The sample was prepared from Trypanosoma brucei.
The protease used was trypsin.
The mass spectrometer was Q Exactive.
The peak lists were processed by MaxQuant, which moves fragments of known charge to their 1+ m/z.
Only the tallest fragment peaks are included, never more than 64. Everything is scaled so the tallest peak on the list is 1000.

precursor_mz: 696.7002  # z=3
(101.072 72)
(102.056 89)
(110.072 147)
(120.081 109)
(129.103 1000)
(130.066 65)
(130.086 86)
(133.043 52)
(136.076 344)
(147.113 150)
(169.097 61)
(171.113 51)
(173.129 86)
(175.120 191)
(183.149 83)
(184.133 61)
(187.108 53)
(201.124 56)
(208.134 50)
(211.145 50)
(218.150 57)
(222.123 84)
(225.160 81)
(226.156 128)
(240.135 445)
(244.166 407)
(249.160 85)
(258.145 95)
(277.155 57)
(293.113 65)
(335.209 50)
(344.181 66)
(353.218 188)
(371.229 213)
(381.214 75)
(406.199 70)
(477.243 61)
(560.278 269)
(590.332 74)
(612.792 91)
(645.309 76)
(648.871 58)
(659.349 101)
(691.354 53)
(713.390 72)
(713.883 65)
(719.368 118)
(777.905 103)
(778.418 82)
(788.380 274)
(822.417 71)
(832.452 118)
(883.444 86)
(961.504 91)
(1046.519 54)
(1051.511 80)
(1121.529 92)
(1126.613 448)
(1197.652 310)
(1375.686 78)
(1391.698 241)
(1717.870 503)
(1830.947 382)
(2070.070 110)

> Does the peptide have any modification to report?
No, nothing to report.

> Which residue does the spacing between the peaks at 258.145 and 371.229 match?
They sit 113.084 apart, and that matches leucine or isoleucine (L/I) (residue mass 113.084).

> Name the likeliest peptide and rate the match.
EKIYELDAPLKGEETQPK
Confidence: almost certain, 99%

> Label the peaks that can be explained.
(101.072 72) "imm Q"
(102.056 89) "a1"
(110.072 147) "none"
(120.081 109) "none"
(129.103 1000) "y1-H2O"
(130.066 65) "none"
(130.086 86) "y1-NH3"
(133.043 52) "none"
(136.076 344) "imm Y"
(147.113 150) "y1"
(169.097 61) "AP internal"
(171.113 51) "none"
(173.129 86) "none"
(175.120 191) "none"
(183.149 83) "PL-CO internal"
(184.133 61) "none"
(187.108 53) "none"
(201.124 56) "none"
(208.134 50) "none"
(211.145 50) "PL internal"
(218.150 57) "none"
(222.123 84) "none"
(225.160 81) "none"
(226.156 128) "y2-H2O"
(240.135 445) "b2-H2O"
(244.166 407) "y2"
(249.160 85) "IY-CO internal"
(258.145 95) "b2"
(277.155 57) "IY internal"
(293.113 65) "YE internal"
(335.209 50) "none"
(344.181 66) "none"
(353.218 188) "b3-H2O"
(371.229 213) "b3"
(381.214 75) "none"
(406.199 70) "IYE internal"
(477.243 61) "none"
(560.278 269) "none"
(590.332 74) "none"
(612.792 91) "none"
(645.309 76) "none"
(648.871 58) "none"
(659.349 101) "none"
(691.354 53) "none"
(713.390 72) "y13++"
(713.883 65) "none"
(719.368 118) "none"
(777.905 103) "y14++"
(778.418 82) "none"
(788.380 274) "y7"
(822.417 71) "none"
(832.452 118) "none"
(883.444 86) "none"
(961.504 91) "none"
(1046.519 54) "none"
(1051.511 80) "none"
(1121.529 92) "none"
(1126.613 448) "y10"
(1197.652 310) "y11"
(1375.686 78) "none"
(1391.698 241) "none"
(1717.870 503) "y15"
(1830.947 382) "y16"
(2070.070 110) "none"

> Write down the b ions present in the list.
b2 and b3.

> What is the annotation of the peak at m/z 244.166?
That peak, m/z 244.166, is y2: the last 2 residues (PK), charge 1+.